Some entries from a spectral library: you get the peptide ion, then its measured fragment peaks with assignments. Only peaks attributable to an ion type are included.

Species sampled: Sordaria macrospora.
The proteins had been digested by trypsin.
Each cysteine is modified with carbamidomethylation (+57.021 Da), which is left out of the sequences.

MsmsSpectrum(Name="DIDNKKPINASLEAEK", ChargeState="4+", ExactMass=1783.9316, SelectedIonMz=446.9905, mz=np.array([129.1025,130.0861,147.1126,158.0927,173.0922,183.0760,183.1490,186.0872,201.0864,201.1233,211.1437,215.1382,229.1180,230.0756,243.1331,258.1446,276.1545,295.1622,314.1697,325.1865,344.1448,347.1918,396.2258,458.2242,476.2350,519.7828,555.2944,589.3194,598.8114,658.3376,676.3511]), rel_int=np.array([1990,1488,2256,307,418,529,676,242,655,10000,252,392,1595,222,459,1543,1038,227,287,317,458,2993,337,2798,3987,291,278,3413,161,151,817]), label=["y1-H2O","y1-NH3","y1","internal-NA-CO","internal-EA-CO","internal-EA-H2O","internal-PI-CO","internal-NA","internal-EA","a2","internal-PI","internal-LE-CO","b2","internal-DN","internal-LE","y2-H2O","y2","y5++","internal-LEA","internal-PIN","b3","y3","internal-PINA","y4-H2O","y4","b9++","b10++","y5","b11++","y6-H2O","y6"])
Estimated probability: 99%

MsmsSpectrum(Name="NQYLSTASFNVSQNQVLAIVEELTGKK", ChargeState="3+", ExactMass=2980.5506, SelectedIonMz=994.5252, mz=np.array([216.0974,226.0819,243.1087,262.1184,332.2283,349.1506,389.1442,406.1712,433.2758,458.1989,502.2316,519.2540,546.3617,606.2841,675.4037,689.3198,690.3092,707.3282,760.3545,804.4470,903.5143,1016.5983,1087.6387,1102.5900,1200.7202,1232.1682,1299.7827,1427.8635,1541.8948,1652.9148,1756.9883,1856.0483,1970.0839,2117.1387,2721.3965]), rel_int=np.array([276,3296,10000,377,751,572,1400,9746,1132,529,830,2048,1025,337,1232,447,535,844,465,2170,4282,3235,4482,479,6499,596,1553,925,1798,452,3320,657,688,1326,443]), label=["internal-SQ","b2-NH3","b2","internal-FN","y3","internal-SFN","b3-NH3","b3","y4","internal-SQNQ","b4-NH3","b4","y5","b5","y6","b6-H2O","b6-NH3","b6","b7-H2O","y7","y8","y9","y10","y20++","y11","y23++","y12","y13","y14","y15-NH3","y16","y17","y18","y19","y25-H2O"])
Estimated probability: 99%

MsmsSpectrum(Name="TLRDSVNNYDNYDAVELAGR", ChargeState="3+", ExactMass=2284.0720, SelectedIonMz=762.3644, mz=np.array([158.0928,175.1191,187.1444,215.1135,215.1387,229.0930,230.0766,232.1399,250.1185,278.1137,279.0957,286.1478,303.1771,371.2396,393.1393,416.2611,486.2656,508.1674,527.2935,545.3040,573.2974,644.3719,654.3564,672.3668,715.4094,728.3239,786.4117,812.4189,830.4363,872.4609,883.4252,900.4540,993.4965,1035.5219,1063.5160,1090.5100,1107.5427,1161.5122,1178.5431,1205.5476,1222.5696,1275.5627,1292.5933,1553.6377,1570.6742]), rel_int=np.array([254,651,896,314,330,522,538,1205,900,760,801,344,1823,426,950,3057,397,231,795,6465,720,6079,228,3206,7246,270,3958,272,10000,551,1013,6997,3572,992,2212,1100,3572,1089,3281,1804,4695,768,1261,359,271]), label=["y1-NH3","y1","a2","y2-NH3","b2","internal-NN","internal-DN","y2","internal-NY-CO","internal-NY","internal-YD","y3-NH3","y3","b3","internal-NYD","y4","b4","internal-DNYD","y5-H2O","y5","b5","y6","b6-H2O","b6","y7","b12++","b7","y8-H2O","y8","a8","b8-NH3","b8","y9","a9","b9","y10-NH3","y10","b10-NH3","b10","y11-NH3","y11","b11-NH3","b11","b13-NH3","b13"])
Estimated probability: 99%

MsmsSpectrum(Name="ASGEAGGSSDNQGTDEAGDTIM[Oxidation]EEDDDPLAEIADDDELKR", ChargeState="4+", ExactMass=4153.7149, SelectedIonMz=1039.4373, mz=np.array([303.2131,327.1286,345.1401,398.1669,406.1277,416.1769,416.2972,545.3416,599.2384,617.2506,660.3698,775.3975,819.3049,890.4231,933.3466,961.4654,1035.9460,1043.3999,1061.4099,1074.5471,1101.4150,1185.5686,1203.5931,1219.4786,1274.6177,1334.5005,1446.5232,1463.5430,1484.7689,1517.5540,1534.5717,1599.7756,1829.8099,1958.8734,2234.9541,2348.0239,2449.0706]), rel_int=np.array([501,1141,2106,551,607,1119,409,1516,886,547,1603,2302,956,2820,975,6406,411,698,1439,4597,320,399,3857,593,4045,574,687,570,9106,350,599,1273,1644,3252,10000,1970,1279]), label=["y2","b4-H2O","b4","b5-H2O","internal-M[Oxidation]EE","b5","y3","y4","b8-H2O","b8","y5","y6","b10","y7","b11","y8","y18-NH3++","b12-H2O","b12","y9","b13-NH3","y10-H2O","y10","b14","y11","b15","b16-NH3","b16","y13","b17-NH3","b17","y14","y16","y17","y19","y20","y21"])
Estimated probability: 99%